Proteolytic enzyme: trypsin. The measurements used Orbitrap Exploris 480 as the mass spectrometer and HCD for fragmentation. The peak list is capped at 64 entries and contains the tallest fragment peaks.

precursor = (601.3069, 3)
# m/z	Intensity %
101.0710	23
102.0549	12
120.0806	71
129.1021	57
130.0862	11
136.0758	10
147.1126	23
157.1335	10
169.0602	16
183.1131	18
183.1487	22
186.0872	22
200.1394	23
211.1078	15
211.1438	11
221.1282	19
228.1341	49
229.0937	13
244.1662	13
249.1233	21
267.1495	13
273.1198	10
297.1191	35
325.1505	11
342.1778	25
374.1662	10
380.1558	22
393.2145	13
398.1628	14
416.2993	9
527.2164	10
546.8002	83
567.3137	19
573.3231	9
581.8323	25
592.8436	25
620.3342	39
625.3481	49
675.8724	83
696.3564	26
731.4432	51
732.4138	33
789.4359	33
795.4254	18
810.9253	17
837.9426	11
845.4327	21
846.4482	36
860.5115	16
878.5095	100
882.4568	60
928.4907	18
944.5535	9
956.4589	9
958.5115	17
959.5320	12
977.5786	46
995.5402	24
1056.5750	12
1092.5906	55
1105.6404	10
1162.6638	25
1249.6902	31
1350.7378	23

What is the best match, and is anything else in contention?
EGQTFFPLSVEYKEK
Conf.: high

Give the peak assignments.
y1 = 147.1126, y4 = 567.3137, y5 = 696.3564, y6 = 795.4254, y7 = 882.4568, y8 = 995.5402, y9 = 1092.5906, y9++ = 546.8002, y10++ = 620.3342, y1-H2O = 129.1021, y1-NH3 = 130.0862, b2-H2O = 169.0602, b3-H2O = 297.1191, b4-H2O = 398.1628, a1 = 102.0549, Q immonium = 101.0710, F immonium = 120.0806, Y immonium = 136.0758

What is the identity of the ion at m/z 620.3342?
The ion at m/z 620.3342 is y10++, corresponding to the last 10 residues (FPLSVEYKEK), charge 2+.

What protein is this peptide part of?
Polyribonucleotide nucleotidyltransferase (pnp, B2UNA9), residues 51 to 65.

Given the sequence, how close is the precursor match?
m/z (calc) = 601.3051; error = +3.0 ppm.